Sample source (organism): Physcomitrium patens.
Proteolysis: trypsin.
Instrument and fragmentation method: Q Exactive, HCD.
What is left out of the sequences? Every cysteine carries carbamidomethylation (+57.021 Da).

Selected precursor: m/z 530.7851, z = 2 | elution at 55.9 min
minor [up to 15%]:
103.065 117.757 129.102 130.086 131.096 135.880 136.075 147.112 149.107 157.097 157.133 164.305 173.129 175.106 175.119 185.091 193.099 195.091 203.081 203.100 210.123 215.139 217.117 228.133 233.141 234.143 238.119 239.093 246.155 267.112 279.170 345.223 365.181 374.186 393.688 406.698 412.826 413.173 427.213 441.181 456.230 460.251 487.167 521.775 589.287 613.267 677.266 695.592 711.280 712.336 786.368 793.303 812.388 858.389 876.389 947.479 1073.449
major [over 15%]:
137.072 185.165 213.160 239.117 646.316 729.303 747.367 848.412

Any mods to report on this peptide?
No modifications to list.

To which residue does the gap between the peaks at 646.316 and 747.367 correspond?
The spacing comes out at 101.051. That corresponds to threonine (T), residue mass 101.048.

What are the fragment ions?
* 175.119 = y1 +R
* 246.155 = y2 +A
* 345.223 = y3 +V
* 460.251 = y4 +D
* 589.287 = y5 +E
* 646.316 = y6 +G
* 747.367 = y7 +T
* 374.186 = y7++
* 848.412 = y8 +T
* 947.479 = y9 +V
* 213.160 = b2 +IV
* 365.181 = y7-H2O++
* 185.165 = a2
* 521.775 = parent-H2O++

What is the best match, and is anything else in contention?
IVTTGEDVAR (confidence 99%)

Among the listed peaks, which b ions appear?
b2.